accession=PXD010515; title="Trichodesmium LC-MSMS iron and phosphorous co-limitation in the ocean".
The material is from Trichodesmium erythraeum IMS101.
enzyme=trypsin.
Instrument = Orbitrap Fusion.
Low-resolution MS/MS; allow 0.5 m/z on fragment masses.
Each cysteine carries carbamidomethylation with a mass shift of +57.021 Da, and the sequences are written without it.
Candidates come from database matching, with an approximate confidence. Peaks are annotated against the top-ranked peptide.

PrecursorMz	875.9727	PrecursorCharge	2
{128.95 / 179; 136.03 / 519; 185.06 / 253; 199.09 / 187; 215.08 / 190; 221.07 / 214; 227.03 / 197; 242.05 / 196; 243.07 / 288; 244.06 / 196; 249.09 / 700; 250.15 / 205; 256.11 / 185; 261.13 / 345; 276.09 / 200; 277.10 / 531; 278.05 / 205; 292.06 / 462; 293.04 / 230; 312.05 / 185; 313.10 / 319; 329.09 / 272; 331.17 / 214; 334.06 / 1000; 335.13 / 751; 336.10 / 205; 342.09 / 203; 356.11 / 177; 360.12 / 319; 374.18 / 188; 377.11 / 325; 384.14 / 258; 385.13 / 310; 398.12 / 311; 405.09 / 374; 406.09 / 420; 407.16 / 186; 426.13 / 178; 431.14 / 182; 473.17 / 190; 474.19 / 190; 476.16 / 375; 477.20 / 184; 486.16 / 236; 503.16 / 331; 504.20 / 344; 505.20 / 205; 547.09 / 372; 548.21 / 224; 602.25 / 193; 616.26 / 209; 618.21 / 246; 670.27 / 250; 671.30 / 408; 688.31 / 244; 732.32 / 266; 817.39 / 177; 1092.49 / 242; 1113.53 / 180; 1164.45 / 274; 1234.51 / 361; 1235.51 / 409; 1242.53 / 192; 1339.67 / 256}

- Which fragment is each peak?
  - 128.95: y1-H2O
- 136.03: immonium Y
- 243.07: y2-H2O
- 249.09: a2
- 261.13: y2
- 277.10: b2
- 334.06: b3
- 356.11: y3-H2O
- 374.18: y3
- 377.11: a4
- 405.09: b4
- 473.17: y8(2+)
- 486.16: y4-NH3
- 503.16: y4
- 616.26: y5
- 670.27: y6-NH3

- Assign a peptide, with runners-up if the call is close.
  LYGAIAAFQEAIEINK (0.99)

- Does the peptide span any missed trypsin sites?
  No missed sites.

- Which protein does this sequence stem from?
  TPR repeat (Tery_4723, Q10VN9), residues 95 to 110.

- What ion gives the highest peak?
  The annotation at m/z 334.06 is b3, which stands for the first 3 residues (LYG), charge 1+.

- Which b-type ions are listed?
  b2, b3 and b4.